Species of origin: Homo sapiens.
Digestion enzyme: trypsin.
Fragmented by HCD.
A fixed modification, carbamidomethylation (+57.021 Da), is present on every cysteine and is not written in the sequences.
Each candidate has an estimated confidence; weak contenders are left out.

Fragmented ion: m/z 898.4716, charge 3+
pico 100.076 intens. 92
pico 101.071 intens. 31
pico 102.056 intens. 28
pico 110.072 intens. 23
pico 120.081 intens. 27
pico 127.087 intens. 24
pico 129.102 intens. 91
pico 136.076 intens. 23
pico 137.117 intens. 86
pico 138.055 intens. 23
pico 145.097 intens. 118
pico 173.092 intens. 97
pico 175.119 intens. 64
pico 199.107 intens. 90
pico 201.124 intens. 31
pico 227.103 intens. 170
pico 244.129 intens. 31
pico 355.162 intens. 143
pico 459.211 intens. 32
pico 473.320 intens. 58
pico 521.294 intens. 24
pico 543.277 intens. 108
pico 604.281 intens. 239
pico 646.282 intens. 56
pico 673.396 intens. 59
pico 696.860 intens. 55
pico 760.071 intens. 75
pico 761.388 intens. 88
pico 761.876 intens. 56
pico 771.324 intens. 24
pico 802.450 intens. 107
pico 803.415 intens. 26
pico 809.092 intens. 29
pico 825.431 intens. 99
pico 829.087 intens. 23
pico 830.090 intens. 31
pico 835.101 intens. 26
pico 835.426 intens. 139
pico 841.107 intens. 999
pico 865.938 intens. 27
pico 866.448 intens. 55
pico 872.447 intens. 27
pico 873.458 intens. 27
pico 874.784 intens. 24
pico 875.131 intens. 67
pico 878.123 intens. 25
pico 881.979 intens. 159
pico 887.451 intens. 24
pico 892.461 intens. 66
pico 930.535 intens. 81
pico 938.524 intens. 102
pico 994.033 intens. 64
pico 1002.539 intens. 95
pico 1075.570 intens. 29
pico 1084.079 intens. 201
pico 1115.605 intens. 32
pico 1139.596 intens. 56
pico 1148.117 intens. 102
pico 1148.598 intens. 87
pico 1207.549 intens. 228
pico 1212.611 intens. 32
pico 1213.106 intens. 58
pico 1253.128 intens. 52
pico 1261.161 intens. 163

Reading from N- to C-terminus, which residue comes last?
R (arginine).

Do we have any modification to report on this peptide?
No, none.

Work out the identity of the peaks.
  101.071 immonium Q
  102.056 immonium E
  136.076 immonium Y
  145.097 a2
  173.092 b2
  175.119 y1
  355.162 internal PEQ
  473.320 y4
  521.294 y9-NH3 2+
  646.282 internal PEQYQ
  673.396 y6
  696.860 y12 2+
  761.388 y13 2+
  802.450 y7
  825.431 y14 2+
  841.107 y21 3+
  873.458 y15-NH3 2+
  874.784 y22 3+
  881.979 y15 2+
  892.461 precursor-H2O 3+
  930.535 y8
  938.524 y16 2+
  994.033 y17-NH3 2+
  1002.539 y17 2+
  1075.570 y18-NH3 2+
  1084.079 y18 2+
  1115.605 y10
  1139.596 y19-NH3 2+
  1148.117 y19 2+
  1212.611 y20 2+
  1213.106 y20 2+ isotope
  1261.161 y21 2+

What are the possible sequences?
* ATPEQYQILKENYGQKEAEKVAR	99%